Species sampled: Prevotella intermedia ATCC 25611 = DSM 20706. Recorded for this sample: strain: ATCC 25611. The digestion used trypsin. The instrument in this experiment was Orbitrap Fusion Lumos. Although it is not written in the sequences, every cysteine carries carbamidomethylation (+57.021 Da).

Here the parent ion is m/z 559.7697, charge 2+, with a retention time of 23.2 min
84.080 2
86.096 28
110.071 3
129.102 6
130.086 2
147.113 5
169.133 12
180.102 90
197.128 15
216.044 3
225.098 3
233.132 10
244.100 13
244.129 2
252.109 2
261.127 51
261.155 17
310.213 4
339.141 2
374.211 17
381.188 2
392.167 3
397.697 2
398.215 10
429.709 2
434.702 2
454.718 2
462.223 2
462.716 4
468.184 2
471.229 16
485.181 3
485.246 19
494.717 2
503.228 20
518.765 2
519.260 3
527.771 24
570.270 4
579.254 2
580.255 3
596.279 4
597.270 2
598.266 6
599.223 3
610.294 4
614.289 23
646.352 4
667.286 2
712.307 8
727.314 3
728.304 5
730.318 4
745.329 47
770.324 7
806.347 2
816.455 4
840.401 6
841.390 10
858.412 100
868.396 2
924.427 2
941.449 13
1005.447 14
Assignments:
y1 +K: 147.113
y2 +N: 261.155
y3 +H: 398.215
y4 +S: 485.246
y5 +E: 614.289
y6 +M: 745.329
y7 +L: 858.412
y7(2+): 429.709
y8 +M(+15.99): 1005.447
y8(2+): 503.228
b2 +IM(+15.99): 261.127
b3 +L: 374.211
y1-H2O: 129.102
y1-NH3: 130.086
y2-NH3: 244.129
y3-NH3: 381.188
y5-H2O: 596.279
y6-H2O: 727.314
y6-NH3: 728.304
y7-H2O: 840.401
y7-NH3: 841.390
y8-CH4SO: 941.449
y8-CH4SO(2+): 471.229
y8-NH3(2+): 494.717
b2-CH4SO: 197.128
b3-CH4SO: 310.213
a2: 233.132
p-CH4SO(2+): 527.771
int SH: 225.098
int HN: 252.109
int SHN: 339.141
int M(+15.99)LM: 392.167
int ESHN: 468.184
int MESH: 485.181
Imm-K-NH3: 84.080
Imm-L/I: 86.096
Imm-H: 110.071
Top hit: IM(+15.99)LMESHNK
Confidence in the match: almost certain, 99%
Lower-ranked matches: none
Modified residues: oxidation on M2 | Formula: C46H79N13O15S2 | Mass error: -1.0 ppm | Explained intensity: 72% | Observed mass: 1117.525 Da | Stretches of unproven order: none